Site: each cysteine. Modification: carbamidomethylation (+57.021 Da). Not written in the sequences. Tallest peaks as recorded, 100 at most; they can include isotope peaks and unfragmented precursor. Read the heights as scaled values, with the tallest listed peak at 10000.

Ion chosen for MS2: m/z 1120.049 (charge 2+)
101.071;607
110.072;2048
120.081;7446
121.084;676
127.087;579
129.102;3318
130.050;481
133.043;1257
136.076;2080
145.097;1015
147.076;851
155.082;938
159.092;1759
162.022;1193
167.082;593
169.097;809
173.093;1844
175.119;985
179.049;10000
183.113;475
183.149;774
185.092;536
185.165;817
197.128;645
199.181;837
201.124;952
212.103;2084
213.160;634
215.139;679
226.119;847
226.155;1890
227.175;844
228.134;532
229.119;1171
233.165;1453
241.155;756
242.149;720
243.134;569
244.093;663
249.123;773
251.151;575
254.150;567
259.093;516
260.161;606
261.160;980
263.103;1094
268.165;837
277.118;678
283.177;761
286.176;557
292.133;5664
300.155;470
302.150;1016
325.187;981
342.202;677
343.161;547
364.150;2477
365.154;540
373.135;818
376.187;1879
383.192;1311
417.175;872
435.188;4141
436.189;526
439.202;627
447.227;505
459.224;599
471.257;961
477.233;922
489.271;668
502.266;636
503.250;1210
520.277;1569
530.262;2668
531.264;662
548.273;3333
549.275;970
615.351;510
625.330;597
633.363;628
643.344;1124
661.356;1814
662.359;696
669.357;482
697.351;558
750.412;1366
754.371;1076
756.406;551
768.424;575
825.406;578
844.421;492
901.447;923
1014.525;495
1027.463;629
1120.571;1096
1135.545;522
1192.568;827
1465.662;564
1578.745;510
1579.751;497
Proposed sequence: ATFDLIIDSAGPKVNEEFLC
Probability correct: 0.99
Mods: only the fixed ones | Chemical formula: C100H155N23O33S | Calculated mass: 2238.0878 Da | Intensity explained: 54% | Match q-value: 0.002 | Measured neutral mass: 2238.083 Da | Peptide ends: one end was not made by the enzyme
Peak assignments:
immonium F	120.08
immonium F 13C	121.08
immonium C(cam)	133.04
a2	145.10
b2-H2O	155.08
b2	173.09
y1	179.05
int(AGP)	226.12
int(GPK)	283.18
y2	292.13
b3-H2O	302.15
int(DLI)	342.20
int(VNE)	343.16
int(TFD)	364.15
int(TFD) 13C	365.15
int(NEE)	373.14
int(FDL)	376.19
b4-H2O	417.18
b4	435.19
b4 13C	436.19
y3	439.20
int(KVNE)	471.26
int(TFDL)	477.23
int(FDLI)	489.27
a5	520.28
b5-H2O	530.26
b5-H2O 13C	531.26
b5	548.27
b5 13C	549.28
a6	633.36
b6-H2O	643.34
b6	661.36
b6 13C	662.36
int(PKVNEE)	697.35
y9	1135.55
y10	1192.57
y13	1465.66
y14	1578.75
y14 13C	1579.75

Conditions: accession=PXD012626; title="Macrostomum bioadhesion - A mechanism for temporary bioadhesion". Organism of origin: Macrostomum lignano. Sample details: strain: DV1. Proteins were proteolysed with trypsin. The peptide ions were fragmented by HCD; the mass spectrometer was Q Exactive.